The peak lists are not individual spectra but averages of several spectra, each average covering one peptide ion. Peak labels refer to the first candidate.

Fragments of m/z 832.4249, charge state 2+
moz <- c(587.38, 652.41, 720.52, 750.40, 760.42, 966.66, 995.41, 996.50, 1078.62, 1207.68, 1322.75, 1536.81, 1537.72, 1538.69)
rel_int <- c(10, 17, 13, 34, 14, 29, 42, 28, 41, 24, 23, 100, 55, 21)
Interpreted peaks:
ion	m/z
y6	750.40
y9 +LNT	1078.62
y10 +E	1207.68
y11 +D	1322.75
y13 +DV	1536.81
y13 iso1	1537.72
Candidates:
* [Dimethyl]-VDVDELNTVAEEFK[Dimethyl]: 0.90
Modifications: dimethylation on the N-terminus and dimethylation on K14; Explained intensity: 61%; Protein match: Thioredoxin H3 (TRX3, Q42403); Residues: 64-77; Residues whose order the peaks leave open: D2-V3, L6-T8, V9-K14

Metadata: organism=Arabidopsis thaliana. Fragmentation was carried out by CID. MS2 resolution: low (0.5 m/z tolerance).